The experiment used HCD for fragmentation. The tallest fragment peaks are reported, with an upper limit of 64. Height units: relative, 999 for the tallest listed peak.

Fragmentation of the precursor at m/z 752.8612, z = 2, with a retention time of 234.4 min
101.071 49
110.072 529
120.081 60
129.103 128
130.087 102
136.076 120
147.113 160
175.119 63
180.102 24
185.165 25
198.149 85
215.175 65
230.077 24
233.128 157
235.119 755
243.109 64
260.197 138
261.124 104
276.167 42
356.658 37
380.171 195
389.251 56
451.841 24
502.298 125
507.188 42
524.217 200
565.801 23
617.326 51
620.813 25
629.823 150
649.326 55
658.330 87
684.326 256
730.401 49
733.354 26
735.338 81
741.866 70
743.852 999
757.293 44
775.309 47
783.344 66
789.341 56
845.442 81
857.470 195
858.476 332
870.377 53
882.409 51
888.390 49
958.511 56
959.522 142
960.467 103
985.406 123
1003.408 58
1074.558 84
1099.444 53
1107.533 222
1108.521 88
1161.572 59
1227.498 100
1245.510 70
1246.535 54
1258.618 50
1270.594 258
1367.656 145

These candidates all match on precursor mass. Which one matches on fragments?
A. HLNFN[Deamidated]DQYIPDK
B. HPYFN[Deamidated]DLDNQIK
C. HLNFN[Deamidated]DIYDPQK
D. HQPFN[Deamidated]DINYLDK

The peptide is HPYFN[Deamidated]DLDNQIK (B).

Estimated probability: 99%
Assignments:
147.11	y1
260.20	y2
502.30	y4
617.33	y5
730.40	y6
845.44	y7
960.47	y8
1107.53	y9
1270.59	y10
1367.66	y11
684.33	y11²⁺
235.12	b2
775.31	b6
888.39	b7
1003.41	b8
1245.51	b10
129.10	y1-H2O
130.09	y1-NH3
380.17	b3-H2O
757.29	b6-H2O
870.38	b7-H2O
985.41	b8-H2O
1099.44	b9-H2O
1227.50	b10-H2O
743.85	parent-H2O²⁺
230.08	internal DN
233.13	internal PY-CO
243.11	internal NQ
261.12	internal PY
101.07	imm. Q
110.07	imm. H
120.08	imm. F
136.08	imm. Y